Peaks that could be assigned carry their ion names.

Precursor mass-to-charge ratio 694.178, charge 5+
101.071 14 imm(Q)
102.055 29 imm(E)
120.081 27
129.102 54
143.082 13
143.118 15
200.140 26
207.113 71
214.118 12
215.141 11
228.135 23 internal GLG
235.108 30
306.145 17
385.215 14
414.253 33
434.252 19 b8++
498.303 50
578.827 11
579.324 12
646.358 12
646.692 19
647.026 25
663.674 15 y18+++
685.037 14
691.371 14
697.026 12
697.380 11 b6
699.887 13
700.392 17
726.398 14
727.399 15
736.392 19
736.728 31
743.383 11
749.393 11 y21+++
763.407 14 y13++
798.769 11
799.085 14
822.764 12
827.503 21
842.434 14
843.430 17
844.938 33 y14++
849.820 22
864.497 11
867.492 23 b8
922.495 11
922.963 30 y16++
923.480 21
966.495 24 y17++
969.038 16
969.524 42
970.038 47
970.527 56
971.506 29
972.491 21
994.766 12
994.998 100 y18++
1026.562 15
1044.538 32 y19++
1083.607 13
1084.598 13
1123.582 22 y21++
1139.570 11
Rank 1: TEKPIQLGLAGLGTVGSGVYETLCRNHALLEAR, 0.90
Molecular formula: C151H252N44O47S
Calculated mass: 3465.8402 Da
Bonds covered: 9 of 32
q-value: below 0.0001
Protein's organism: Akkermansia muciniphila

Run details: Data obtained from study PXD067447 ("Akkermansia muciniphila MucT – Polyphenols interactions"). The material is from Akkermansia muciniphila ATCC BAA-835. Conditions of this sample: strain: MucT (ATCC BAA-835); material: cells; medium: basal medium; treatment: vehicle control; time: 21 h. Proteins were subjected to digestion with trypsin. How were the spectra acquired? On Orbitrap Exploris 480, using HCD.